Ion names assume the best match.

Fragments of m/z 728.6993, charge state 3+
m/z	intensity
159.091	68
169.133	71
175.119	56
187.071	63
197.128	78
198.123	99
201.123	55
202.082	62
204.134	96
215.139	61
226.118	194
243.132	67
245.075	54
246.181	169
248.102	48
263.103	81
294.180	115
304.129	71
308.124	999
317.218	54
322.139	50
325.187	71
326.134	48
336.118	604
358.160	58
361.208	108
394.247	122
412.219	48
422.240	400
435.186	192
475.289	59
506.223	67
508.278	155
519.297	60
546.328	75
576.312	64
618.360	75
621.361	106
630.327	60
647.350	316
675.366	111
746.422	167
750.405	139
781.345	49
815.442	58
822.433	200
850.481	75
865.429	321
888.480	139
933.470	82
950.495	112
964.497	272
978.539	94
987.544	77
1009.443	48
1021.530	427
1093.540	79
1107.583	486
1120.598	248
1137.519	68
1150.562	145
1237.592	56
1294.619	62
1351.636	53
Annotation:
* 246.181 = y2+ +VK
* 361.208 = y3+ +D
* 508.278 = y4+ +F
* 621.361 = y5+ +L
* 750.405 = y6+ +E
* 865.429 = y7+ +D
* 964.497 = y8+ +V
* 1093.540 = y9+ +E
* 1150.562 = y10+ +G
* 1237.592 = y11+ +S
* 1294.619 = y12+ +G
* 1351.636 = y13+ +G
* 226.118 = b2+ +(+57.02)-AP
* 422.240 = b4+ +PV
* 519.297 = b5+ +P
* 576.312 = b6+ +G
* 647.350 = b7+ +A
* 746.422 = b8+ +V
* 815.442 = b9-H2O+
* 198.123 = a2+
* 394.247 = a4+
* 202.082 = internal SGG
* 294.180 = internal PPV
* 325.187 = internal VPGA
* 358.160 = internal DEL
* 412.219 = internal PGAVS
Best hit: (+57.02)-APPVPGAVSGGSGEVDELFDVK
P(correct): 70%
Competing matches: none in contention
Precursor neutral mass: 2183.076 Da

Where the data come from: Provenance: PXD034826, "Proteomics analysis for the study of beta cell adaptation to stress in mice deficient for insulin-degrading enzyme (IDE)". Source species: Mus musculus. Sample conditions: strain: NOD; material: pancreatic islets. Enzyme used for proteolysis: trypsin. The measurements were made on timsTOF. Multiply charged fragments may be listed at their singly charged m/z, since the data were charge-deconvoluted.